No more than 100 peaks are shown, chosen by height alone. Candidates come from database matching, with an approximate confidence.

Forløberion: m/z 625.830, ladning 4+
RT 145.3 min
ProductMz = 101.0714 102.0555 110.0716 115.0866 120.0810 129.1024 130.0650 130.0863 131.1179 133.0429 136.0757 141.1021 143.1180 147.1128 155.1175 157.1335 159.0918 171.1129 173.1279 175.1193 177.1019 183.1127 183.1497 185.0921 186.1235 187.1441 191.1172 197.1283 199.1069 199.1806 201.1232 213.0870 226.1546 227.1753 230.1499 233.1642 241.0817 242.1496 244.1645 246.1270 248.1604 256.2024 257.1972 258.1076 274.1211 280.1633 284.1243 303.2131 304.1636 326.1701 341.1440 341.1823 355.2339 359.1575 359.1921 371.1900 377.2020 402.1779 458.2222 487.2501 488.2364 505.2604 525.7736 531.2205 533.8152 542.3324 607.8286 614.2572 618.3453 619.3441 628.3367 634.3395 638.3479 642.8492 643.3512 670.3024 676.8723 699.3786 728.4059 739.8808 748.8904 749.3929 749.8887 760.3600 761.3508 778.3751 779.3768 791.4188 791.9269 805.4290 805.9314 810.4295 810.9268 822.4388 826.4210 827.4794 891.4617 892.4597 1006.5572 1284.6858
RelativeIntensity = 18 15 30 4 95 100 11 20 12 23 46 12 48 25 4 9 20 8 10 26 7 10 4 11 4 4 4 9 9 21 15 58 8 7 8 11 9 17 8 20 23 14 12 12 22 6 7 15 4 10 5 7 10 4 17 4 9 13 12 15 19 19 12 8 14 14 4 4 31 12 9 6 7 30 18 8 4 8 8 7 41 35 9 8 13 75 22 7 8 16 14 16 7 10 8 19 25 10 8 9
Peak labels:
mz,ion
101.0714,immonium Q
102.0555,immonium E
129.1024,b2++
130.0863,y1-NH3
133.0429,immonium C(cam)
143.1180,GL-CO internal
147.1128,y1
159.0918,immonium W
171.1129,GL internal
185.0921,PD-CO internal
186.1235,KG internal
199.1806,IL-CO internal
213.0870,PD internal
227.1753,IL internal
230.1499,y2-H2O
242.1496,LQ internal
246.1270,LC[+57.0215]-CO internal
248.1604,y2
257.1972,b2
258.1076,QE internal
274.1211,LC[+57.0215] internal
284.1243,APD internal
326.1701,PDI internal
341.1440,QET-H2O internal
359.1575,QET internal
359.1921,y3-H2O
371.1900,LQE internal
377.2020,y3
402.1779,C[+57.0215]LQ internal
458.2222,KEEA internal
487.2501,y4-H2O
488.2364,y4-NH3
505.2604,y4
531.2205,C[+57.0215]LQE internal
542.3324,b5
618.3453,y5
619.3441,y5 13C
628.3367,b16+++
634.3395,b11-NH3++
642.8492,b11++
643.3512,b11++ 13C
728.4059,b6
739.8808,b13-H2O++
748.8904,b13++
749.3929,b13++ 13C
749.8887,b13++ 13C2
760.3600,y6-H2O
761.3508,y6-NH3
778.3751,y6
779.3768,y6 13C
791.4188,y20+++
805.4290,b14++
805.9314,b14++ 13C
827.4794,b7
891.4617,y7
892.4597,y7 13C
1284.6858,b11
Proposed peptide: KKGLDWVKEEAPDILC[+57.0215]LQETK (highly likely)
From protein: DNA repair nuclease/redox regulator APEX1 (APEX1, P27695)
Position in protein: 78-98
Measured neutral mass: 2499.291 Da

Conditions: Material from Homo sapiens was analysed. Sample conditions: material: peripheral blood mononuclear cells; treatment: inflammatory stimulation; extract: cytoplasmic protein fraction; method: Q Exactive, shotgun LC-MS/MS. The proteins had been digested by trypsin. Peptide fragmentation: HCD.